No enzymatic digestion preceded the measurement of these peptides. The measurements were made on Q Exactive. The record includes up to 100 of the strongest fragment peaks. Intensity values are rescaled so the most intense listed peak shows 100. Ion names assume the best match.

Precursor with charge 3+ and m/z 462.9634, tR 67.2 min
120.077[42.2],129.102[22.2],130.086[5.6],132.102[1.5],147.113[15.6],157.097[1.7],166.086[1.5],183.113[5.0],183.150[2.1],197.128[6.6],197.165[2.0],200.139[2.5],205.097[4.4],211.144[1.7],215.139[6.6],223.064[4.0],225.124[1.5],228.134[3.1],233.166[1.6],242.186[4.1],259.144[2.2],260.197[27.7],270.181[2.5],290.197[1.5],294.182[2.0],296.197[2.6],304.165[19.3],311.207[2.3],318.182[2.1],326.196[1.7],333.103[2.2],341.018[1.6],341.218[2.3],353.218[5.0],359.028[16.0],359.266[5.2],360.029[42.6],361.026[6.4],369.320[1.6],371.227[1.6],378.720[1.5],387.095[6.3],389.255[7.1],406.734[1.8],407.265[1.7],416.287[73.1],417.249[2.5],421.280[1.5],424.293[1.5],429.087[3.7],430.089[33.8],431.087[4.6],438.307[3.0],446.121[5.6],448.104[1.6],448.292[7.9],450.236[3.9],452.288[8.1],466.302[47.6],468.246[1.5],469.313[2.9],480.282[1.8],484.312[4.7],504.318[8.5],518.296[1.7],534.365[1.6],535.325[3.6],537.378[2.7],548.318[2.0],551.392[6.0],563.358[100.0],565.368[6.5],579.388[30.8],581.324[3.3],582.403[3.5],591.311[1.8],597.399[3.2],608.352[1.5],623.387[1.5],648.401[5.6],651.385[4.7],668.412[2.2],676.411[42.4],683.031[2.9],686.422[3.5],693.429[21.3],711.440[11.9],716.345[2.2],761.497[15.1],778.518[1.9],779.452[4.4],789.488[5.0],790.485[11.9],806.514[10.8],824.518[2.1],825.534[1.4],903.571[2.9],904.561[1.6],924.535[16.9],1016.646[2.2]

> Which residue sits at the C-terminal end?
Lysine, i.e. K.

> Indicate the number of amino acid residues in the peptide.
The peptide has 12 residues.

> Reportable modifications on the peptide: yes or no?
The answer is no.

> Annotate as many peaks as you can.
y1 +K at 147.113, y2 +I at 260.197, y3 +V at 359.266, y4 +G at 416.287, y5 +F at 563.358, y7 +NI at 790.485, y8 +L at 903.571, y8++ at 452.288, y9 +I at 1016.646, b3 +EIK at 371.227, b4 +I at 484.312, b5 +L at 597.399, b6 +N at 711.440, b7 +I at 824.518, y1-H2O at 129.102, y1-NH3 at 130.086, y2-H2O at 242.186, b2-H2O at 225.124, b3-H2O at 353.218, b4-H2O at 466.302, b5-H2O at 579.388, b5-H2O++ at 290.197, b6-H2O at 693.429, b7-H2O at 806.514, a2 at 215.139, int GV at 157.097, int LN-CO at 200.139, int FG at 205.097, int LN at 228.134, int GVI at 270.181, int FGV at 304.165, int IFG at 318.182, int ILN at 341.218, int IFGV at 417.249, int KILN at 469.313

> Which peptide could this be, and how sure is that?
EIKILNIFGVIK
Certainty: 0.99
Also possible: none close